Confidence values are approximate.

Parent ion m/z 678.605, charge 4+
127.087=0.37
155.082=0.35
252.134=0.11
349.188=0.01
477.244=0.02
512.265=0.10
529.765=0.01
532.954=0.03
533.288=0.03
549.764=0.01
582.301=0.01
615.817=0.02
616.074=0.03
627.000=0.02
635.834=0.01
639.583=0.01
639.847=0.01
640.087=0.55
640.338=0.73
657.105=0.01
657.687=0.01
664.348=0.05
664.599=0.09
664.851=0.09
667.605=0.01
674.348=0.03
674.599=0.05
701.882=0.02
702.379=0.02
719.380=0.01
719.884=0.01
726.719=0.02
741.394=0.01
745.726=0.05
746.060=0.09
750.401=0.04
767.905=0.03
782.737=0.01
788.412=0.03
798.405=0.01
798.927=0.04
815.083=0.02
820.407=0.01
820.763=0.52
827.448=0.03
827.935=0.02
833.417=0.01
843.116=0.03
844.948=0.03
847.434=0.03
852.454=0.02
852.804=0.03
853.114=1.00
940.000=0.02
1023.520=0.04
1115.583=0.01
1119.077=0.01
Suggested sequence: GPPPQGGNKPQGPPPPGKPQGPPAQGGSK (prob. 0.99)
Modified residues: none
Molecular formula: C119H187N37O36
Theoretical neutral mass: 2710.3939 Da
Share of listed intensity explained: 92%
Backbone bonds with an ion: 15 of 28
Protein: Basic salivary proline-rich protein 1 (PRB1, P04280)
Protein's organism: Homo sapiens
Neutral mass: 2710.391 Da
Residues whose order the peaks leave open: G7-K9, P10-Q11, P15-K18, P19-Q20, P22-A24, Q25-K29
Annotated peaks: 741.394: y(8); 798.405: y(9) +G; 1023.520: y(11) +PQ; 512.265: y(11)²⁺; 701.882: y(15)²⁺; 750.401: y(16)²⁺ +P; 798.927: y(17)²⁺ +P; 532.954: y(17)³⁺; 827.448: y(18)²⁺ +G; 940.000: y(20)²⁺ +PQ; 627.000: y(20)³⁺; 726.719: y(23)³⁺ +GNK; 745.726: y(24)³⁺ +G; 788.412: y(25)³⁺ +Q; 820.763: y(26)³⁺ +P; 853.114: y(27)³⁺ +P; 640.087: y(27)⁴⁺; 664.348: y(28)⁴⁺ +P; 155.082: b(2) +GP; 252.134: b(3) +P; 349.188: b(4) +P; 477.244: b(5) +Q; 833.417: b(9); 844.948: b(18)²⁺; 746.060: b(24)³⁺; 549.764: b(12)-NH3²⁺; 127.087: a(2); 674.348: prec-NH3⁴⁺; 582.301: int PQGGNK; 533.288: y(17)³⁺+i; 640.338: y(27)⁴⁺+i; 664.599: y(28)⁴⁺+i; 664.851: y(28)⁴⁺+2i; 674.599: prec-NH3⁴⁺+i; 702.379: y(15)²⁺+i

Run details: Organism of origin: Homo sapiens. Acquired with HCD fragmentation.